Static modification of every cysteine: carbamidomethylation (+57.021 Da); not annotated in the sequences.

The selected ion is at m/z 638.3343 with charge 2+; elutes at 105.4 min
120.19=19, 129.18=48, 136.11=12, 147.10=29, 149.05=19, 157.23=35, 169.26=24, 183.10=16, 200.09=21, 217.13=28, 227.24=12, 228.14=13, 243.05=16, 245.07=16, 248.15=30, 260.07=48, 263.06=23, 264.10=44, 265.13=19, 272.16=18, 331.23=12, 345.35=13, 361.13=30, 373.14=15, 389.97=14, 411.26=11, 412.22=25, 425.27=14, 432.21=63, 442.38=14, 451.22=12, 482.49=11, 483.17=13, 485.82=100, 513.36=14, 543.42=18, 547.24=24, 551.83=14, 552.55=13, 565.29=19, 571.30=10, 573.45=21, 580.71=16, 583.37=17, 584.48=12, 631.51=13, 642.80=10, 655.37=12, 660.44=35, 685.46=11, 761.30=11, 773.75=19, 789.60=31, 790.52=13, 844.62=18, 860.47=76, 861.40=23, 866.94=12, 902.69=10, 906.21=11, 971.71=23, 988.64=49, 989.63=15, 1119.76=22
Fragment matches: 147.10 (y1); 248.15 (y2); 361.13 (y3); 432.21 (y4); 547.24 (y5); 660.44 (y6); 789.60 (y7); 860.47 (y8); 988.64 (y9); 1119.76 (y10); 157.23 (b1); 129.18 (a1); 260.07 (a2); 790.52 (y7 isotope); 861.40 (y8 isotope); 989.63 (y9 isotope)
Putative peptide: [+43.0058]-LMQAELDALTK, probability 85% / something unlisted, probability 15%
Elemental formula: C54H94N14O19S
Calculated monoisotopic mass: 1274.6540 Da
Bonds covered: 10 of 10
Source protein: Phosphoglycerate kinase (pgk, A9W5A7)
Organism: Methylorubrum extorquens
Measured neutral mass: 1274.654 Da

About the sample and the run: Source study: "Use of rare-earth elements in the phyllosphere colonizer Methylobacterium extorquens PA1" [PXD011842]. This one is from Methylorubrum extorquens PA1. Conditions of this sample: strain: PA1; material: bacterial cells. The peptides result from digestion with trypsin. Acquisition: HCD on Orbitrap Fusion. Low-resolution MS/MS; allow 0.5 m/z on fragment masses.